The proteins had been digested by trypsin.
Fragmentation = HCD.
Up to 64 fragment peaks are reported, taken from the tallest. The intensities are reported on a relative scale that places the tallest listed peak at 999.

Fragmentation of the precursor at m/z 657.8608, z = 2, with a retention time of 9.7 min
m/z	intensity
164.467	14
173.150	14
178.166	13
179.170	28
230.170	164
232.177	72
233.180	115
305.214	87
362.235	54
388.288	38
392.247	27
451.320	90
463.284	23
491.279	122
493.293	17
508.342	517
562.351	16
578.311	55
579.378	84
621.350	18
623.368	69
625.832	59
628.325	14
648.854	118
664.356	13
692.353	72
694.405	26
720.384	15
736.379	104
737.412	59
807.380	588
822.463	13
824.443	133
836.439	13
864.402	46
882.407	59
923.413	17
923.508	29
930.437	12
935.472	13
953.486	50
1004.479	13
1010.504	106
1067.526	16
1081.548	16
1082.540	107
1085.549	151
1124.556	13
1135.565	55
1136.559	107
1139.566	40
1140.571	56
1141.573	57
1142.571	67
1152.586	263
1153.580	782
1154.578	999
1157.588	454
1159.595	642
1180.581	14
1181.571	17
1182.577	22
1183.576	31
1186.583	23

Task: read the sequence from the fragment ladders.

Charge 2+ and m/z 657.8608 put the neutral mass of the precursor at 1313.707 Da.

Stepping through the y ions from the C-terminus, beginning from water plus a proton (19.018):
y1 451.320: +432.302 = K(+304.21)
y2 508.342: +57.022 = G
y3 623.368: +115.026 = D
y4 737.412: +114.044 = N
y5 824.443: +87.031 = S
y6 953.486: +129.043 = E
From the last y ion up to MH+: 361.23 = G with the terminal +304.21

b ions, from the N-terminus, starting at a proton (1.007):
b1 362.235: +361.228 = G with the terminal +304.21
b2 491.279: +129.044 = E
b3 578.311: +87.032 = S
b4 692.353: +114.042 = N
b5 807.380: +115.027 = D
b6 864.402: +57.022 = G
Whole peptide (MH+, less water) minus the last b ion: 432.30 = K(+304.21)

Spectrum assigned to [+304.2071]-GESNDGK[+304.2071] (calc. 1313.707 Da).

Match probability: 99%
What each peak is: y1 at 451.320 | y2 at 508.342 | y3 at 623.368 | y4 at 737.412 | y5 at 824.443 | y6 at 953.486 | b1 at 362.235 | b2 at 491.279 | b3 at 578.311 | b4 at 692.353 | b5 at 807.380 | b6 at 864.402 | y4-NH3 at 720.384 | y6-H2O at 935.472 | a2 at 463.284 | a4 at 664.356 | p-H2O++ at 648.854 | whole tag at 305.214